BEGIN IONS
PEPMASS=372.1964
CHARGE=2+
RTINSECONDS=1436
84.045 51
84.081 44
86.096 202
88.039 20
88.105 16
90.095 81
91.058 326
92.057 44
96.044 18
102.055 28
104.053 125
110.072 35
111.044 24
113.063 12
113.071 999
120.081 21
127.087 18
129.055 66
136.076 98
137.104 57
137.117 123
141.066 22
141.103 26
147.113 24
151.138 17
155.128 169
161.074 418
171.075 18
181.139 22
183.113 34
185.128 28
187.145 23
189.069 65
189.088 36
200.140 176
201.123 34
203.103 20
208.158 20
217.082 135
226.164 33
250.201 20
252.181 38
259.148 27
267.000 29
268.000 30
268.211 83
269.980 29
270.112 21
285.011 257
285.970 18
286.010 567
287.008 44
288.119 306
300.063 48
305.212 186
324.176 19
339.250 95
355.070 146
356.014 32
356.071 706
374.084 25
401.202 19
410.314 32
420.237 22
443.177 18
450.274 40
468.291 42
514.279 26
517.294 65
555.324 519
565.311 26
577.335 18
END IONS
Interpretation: GMSEALK(+8)
Conf.: 99%
Calculated mass: 742.3775 Da
Precursor mass error: +1.0 ppm
Bond coverage: 5 of 6
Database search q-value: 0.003
From protein: Mth938 domain-containing protein (AAMDC, Q9H7C9)
Location: 70-76
Taxon: Homo sapiens
Order not fixed by the main ion series: G1-M2
Labelled peaks:
84.045 immonium E-H2O
86.096 immonium L/I
102.055 immonium E
104.053 immonium M
137.117 y1-H2O
155.128 y1
161.074 a2
189.069 b2
250.201 y2-H2O
268.211 y2
288.119 int. SEA
339.250 y3
401.202 int. SEAL
450.274 y4-H2O
468.291 y4
555.324 y5

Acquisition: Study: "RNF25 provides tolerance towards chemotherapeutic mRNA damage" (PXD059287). Source organism: Homo sapiens. Experimental condition: strain: HAP1; material: cells; dose: 5 µM; time: 4 hours; extract: diGly (ubiquitin remnant) peptide enrichment. enzyme=trypsin. These are HCD spectra acquired on Q Exactive Plus.